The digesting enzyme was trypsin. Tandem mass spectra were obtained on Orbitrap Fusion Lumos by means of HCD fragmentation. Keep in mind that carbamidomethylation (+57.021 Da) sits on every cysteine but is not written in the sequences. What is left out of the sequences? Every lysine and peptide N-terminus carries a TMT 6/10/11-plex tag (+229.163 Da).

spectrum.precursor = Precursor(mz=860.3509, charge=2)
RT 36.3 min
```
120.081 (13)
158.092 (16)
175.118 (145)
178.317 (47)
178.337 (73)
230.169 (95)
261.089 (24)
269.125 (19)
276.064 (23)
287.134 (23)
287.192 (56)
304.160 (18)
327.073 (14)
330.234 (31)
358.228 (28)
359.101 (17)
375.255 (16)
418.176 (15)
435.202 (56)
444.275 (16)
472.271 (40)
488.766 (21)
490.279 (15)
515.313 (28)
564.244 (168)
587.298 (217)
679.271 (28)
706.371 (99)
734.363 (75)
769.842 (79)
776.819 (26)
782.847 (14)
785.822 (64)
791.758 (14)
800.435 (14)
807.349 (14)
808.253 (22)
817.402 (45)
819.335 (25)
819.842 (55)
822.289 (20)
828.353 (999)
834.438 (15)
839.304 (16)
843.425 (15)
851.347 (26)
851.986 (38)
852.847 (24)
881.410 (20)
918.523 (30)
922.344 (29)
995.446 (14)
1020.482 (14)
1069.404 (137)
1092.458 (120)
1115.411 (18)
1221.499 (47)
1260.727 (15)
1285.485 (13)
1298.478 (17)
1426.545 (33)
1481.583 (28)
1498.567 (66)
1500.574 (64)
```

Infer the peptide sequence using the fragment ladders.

Neutral mass 1718.687 Da (precursor m/z 860.3509, 2+).

The y-ion series, read from the C-terminus, with a start of 19.018 (water plus a proton):
y1 175.118: +156.100 = R
y2 304.160: +129.042 = E
y3 435.202: +131.042 = M
y4 564.244: +129.042 = E
y5 679.271: +115.027 = D
y6 839.304: +160.033 = C(+57.02)
Step from the final y ion to the whole peptide (MH+): 880.39 = an unresolved gap

b-ion series, N-terminus onward, starting at 1.007 (a proton):
b1 287.192: +286.185 = G with the terminal +229.16
b2 358.228: +71.036 = A
b3 472.271: +114.043 = N
b4 587.298: +115.027 = D
b5 734.363: +147.065 = F
b6 881.410: +147.047 = M(+15.99)

The spectrum matches GANDFM(ox)CDEMER, whose calculated mass is 1718.690 Da.

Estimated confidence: secure, 99%
Ions assigned: 120.081 = imm(F), 158.092 = y1-NH3, 175.118 = y1, 230.169 = tag ion, 287.134 = y2-NH3, 287.192 = b1, 304.160 = y2, 330.234 = a2, 358.228 = b2, 418.176 = y3-NH3, 435.202 = y3, 444.275 = a3, 472.271 = b3, 564.244 = y4, 587.298 = b4, 679.271 = y5, 706.371 = a5, 734.363 = b5, 817.402 = b6-CH4SO, 828.353 = parent-CH4SO²⁺, 839.304 = y6, 851.347 = parent-H2O²⁺, 881.410 = b6, 922.344 = y7-CH4SO, 1069.404 = y8-CH4SO, 1092.458 = b8-CH4SO, 1221.499 = b9-CH4SO, 1298.478 = y10-CH4SO, 1481.583 = b11-CH4SO